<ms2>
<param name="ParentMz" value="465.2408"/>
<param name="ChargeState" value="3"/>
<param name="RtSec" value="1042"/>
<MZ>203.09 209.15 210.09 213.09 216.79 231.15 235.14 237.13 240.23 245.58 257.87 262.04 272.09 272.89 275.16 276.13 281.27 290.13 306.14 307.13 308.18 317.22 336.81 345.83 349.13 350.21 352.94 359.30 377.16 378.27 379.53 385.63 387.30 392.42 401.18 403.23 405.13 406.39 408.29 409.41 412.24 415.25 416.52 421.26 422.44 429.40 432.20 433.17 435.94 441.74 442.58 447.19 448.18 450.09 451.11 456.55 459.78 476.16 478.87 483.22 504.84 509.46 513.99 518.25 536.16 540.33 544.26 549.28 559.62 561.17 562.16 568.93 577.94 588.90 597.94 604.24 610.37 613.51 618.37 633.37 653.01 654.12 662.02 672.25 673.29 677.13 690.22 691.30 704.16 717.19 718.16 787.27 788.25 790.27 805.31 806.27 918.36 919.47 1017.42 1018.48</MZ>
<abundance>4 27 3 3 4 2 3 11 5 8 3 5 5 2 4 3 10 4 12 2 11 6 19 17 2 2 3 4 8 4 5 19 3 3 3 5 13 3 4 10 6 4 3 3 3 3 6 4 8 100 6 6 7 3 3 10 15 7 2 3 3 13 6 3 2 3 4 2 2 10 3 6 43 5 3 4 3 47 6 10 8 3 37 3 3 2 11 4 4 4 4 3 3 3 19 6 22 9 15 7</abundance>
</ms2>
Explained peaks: y4^2 281.27; y5^2 345.83; b4 377.16; y9^3 385.63; y10^3 409.41; y3 432.20; y11^3 441.74; y7^2 459.78; b5 476.16; y8^2 509.46; y4 561.17; y4 isotope 562.16; y9^2 577.94; y10^2 613.51; y11^2 662.02; y5-18 672.25; y5 690.22; y5 isotope 691.30; y6 805.31; y6 isotope 806.27; y7 918.36; y7 isotope 919.47; y8 1017.42; y8 isotope 1018.48
Ranking:
1) APAHVIDEEREK (0.99)
Mods: none
Precursor error: +0.6 ppm
Matched intensity: 54%
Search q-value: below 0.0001
Source protein: Valine--tRNA ligase (valS, Q05873)
Position in protein: 849-860
Protein's organism: Bacillus subtilis
Neutral mass: 1392.701 Da
Order not shown by the fragments: R10-K12

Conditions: The sample was taken from Bacillus subtilis subsp. subtilis NCIB 3610 = ATCC 6051 = DSM 10. Conditions of this sample: strain: NCIB 3610; material: pellicle biofilm cells; time: 32 h. Protease used: trypsin. MS/MS fragmentation: HCD. Fragment masses are of low resolution, good to about 0.5 m/z.